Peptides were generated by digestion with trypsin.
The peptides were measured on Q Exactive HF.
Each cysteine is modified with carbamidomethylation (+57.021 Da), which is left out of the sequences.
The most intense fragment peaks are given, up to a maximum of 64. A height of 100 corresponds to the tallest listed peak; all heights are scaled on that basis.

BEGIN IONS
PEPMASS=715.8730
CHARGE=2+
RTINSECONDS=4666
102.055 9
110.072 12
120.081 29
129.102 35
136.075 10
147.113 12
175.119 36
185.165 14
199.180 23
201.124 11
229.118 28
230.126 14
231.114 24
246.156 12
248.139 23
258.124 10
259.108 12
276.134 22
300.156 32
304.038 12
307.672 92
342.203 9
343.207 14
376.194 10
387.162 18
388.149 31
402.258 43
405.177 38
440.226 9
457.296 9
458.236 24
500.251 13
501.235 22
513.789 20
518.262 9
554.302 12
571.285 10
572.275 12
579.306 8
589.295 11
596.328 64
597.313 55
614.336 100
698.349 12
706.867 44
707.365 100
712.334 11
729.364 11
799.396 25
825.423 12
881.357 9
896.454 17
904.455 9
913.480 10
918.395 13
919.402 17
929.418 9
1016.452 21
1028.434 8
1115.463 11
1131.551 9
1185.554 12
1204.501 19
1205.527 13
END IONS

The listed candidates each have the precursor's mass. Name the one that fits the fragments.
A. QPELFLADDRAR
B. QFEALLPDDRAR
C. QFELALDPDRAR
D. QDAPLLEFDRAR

It is C, QFELALDPDRAR. In terms of matched b and y ions, the counts are 3 for A, 8 for B, 11 for C and 3 for D.

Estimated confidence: confident, 99%
Interpreted peaks:
102.055,Imm-E
120.081,Imm-F
175.119,y1
201.124,LD-CO internal
229.118,LD internal
246.156,y2
248.139,a2
258.124,b2-H2O
259.108,b2-NH3
276.134,b2
300.156,ALD internal
387.162,b3-H2O
388.149,b3-NH3
402.258,y3
405.177,b3
440.226,PDRA internal
500.251,b4-H2O
501.235,b4-NH3
513.789,y9++
518.262,b4
571.285,b5-H2O
572.275,b5-NH3
589.295,b5
596.328,y5-H2O
597.313,y5-NH3
614.336,y5
706.867,precursor-H2O++
707.365,precursor-NH3++
712.334,y6-NH3
729.364,y6
799.396,b7-H2O
825.423,y7-NH3
896.454,b8-H2O
913.480,y8